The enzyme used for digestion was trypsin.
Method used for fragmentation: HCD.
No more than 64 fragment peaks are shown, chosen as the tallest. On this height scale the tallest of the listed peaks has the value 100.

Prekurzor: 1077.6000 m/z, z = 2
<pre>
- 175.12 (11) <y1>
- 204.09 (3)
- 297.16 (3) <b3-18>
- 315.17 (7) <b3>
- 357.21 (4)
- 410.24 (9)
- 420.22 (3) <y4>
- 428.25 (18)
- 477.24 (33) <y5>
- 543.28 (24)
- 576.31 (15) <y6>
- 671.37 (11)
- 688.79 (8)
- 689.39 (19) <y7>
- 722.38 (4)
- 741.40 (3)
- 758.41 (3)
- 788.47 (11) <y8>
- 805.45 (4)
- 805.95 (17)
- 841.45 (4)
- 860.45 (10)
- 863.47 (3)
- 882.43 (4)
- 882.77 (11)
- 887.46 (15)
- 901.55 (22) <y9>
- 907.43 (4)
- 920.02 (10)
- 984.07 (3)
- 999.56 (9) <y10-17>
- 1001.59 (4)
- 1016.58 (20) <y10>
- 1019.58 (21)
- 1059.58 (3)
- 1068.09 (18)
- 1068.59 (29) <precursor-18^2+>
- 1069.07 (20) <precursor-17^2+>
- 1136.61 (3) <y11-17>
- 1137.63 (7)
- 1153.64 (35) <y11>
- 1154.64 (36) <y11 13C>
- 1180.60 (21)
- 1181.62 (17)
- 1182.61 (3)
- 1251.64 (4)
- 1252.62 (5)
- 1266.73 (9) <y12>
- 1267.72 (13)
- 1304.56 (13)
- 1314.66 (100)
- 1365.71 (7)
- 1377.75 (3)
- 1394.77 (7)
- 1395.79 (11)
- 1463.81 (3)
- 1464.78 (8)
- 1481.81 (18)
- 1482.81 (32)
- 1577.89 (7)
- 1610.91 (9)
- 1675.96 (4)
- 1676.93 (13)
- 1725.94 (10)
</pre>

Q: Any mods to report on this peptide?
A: None.

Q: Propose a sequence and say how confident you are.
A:
- DAKMDKAKIHDIVLVGGSTR	0.90

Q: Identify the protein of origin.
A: Heat shock 70 kDa protein 1-like (HSPA1L, P34931), residues 325 to 344.

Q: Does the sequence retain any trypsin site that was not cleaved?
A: Missed cleavage count: 3; located after K3, K6 and K8.

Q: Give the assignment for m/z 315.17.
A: The m/z 315.17 peak is b3, meaning the first 3 residues (DAK), charge 1+.